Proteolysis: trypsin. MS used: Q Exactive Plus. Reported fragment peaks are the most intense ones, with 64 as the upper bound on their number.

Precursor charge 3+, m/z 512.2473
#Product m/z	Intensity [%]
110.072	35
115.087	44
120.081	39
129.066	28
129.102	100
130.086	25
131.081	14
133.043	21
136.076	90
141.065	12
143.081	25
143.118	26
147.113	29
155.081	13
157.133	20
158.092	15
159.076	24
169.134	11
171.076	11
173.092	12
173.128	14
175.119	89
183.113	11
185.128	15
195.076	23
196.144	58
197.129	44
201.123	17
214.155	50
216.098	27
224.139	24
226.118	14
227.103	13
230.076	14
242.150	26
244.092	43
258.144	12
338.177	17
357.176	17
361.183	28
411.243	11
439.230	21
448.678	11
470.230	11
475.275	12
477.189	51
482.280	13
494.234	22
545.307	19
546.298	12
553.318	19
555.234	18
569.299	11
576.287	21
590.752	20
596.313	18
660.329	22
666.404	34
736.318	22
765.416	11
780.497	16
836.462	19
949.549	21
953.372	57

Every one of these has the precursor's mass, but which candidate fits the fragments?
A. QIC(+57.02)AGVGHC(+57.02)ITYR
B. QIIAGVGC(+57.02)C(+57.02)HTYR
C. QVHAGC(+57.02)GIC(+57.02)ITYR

Option B.

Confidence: 99%
Marked peaks: imm Y 136.076, y1 175.119, y7 953.372, y7 2+ 477.189, a2 214.155, imm H 110.072, b2 242.150, b2-H2O 224.139, y5 736.318, y4 576.287, y3 439.230, imm C(cam) 133.043, y10 2+ 590.752, y9 2+ 555.234, y1-NH3 158.092, y6 2+ 448.678